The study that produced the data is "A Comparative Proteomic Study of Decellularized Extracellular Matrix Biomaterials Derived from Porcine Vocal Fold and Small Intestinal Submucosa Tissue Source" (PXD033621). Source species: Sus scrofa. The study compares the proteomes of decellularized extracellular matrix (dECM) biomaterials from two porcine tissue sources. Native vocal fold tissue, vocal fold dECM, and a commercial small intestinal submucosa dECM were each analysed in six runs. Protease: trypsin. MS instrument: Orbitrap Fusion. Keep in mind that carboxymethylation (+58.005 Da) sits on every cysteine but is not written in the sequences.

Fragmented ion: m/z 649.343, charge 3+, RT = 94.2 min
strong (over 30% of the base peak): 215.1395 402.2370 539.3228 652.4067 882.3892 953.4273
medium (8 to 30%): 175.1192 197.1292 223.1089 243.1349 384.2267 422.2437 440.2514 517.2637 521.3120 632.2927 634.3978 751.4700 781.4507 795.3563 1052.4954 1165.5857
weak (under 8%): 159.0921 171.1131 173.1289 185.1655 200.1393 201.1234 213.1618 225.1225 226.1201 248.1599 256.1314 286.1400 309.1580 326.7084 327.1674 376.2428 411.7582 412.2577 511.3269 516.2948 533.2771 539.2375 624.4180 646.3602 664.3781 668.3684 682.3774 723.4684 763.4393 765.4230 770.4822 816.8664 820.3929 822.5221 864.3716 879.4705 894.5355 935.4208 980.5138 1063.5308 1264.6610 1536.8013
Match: EIPAGTLVLVASYDDPGTK
Reliability: 99%
Formula: C87H140N20O30
Monoisotopic mass: 1945.0044 Da
Observed mass: 1945.007 Da
Order not shown by the fragments: E1-I2, P3-L7, P16-G17, T18-K19
Peak labels: 171.1131 is int VA, 185.1655 is int LV-CO, 213.1618 is int LV, 215.1395 is a2, 225.1225 is b2-H2O, 226.1201 is int PAG, 243.1349 is b2, 248.1599 is y2, 256.1314 is int PGT, 327.1674 is int PAGT, 384.2267 is y4-H2O, 402.2370 is y4, 440.2514 is int PAGTL, 517.2637 is y5, 539.3228 is int PAGTLV, 632.2927 is y6, 682.3774 is b7, 763.4393 is b8-H2O, 781.4507 is b8, 795.3563 is y7, 864.3716 is y8-H2O, 882.3892 is y8, 894.5355 is b9, 935.4208 is y9-H2O, 953.4273 is y9, 1052.4954 is y10, 1165.5857 is y11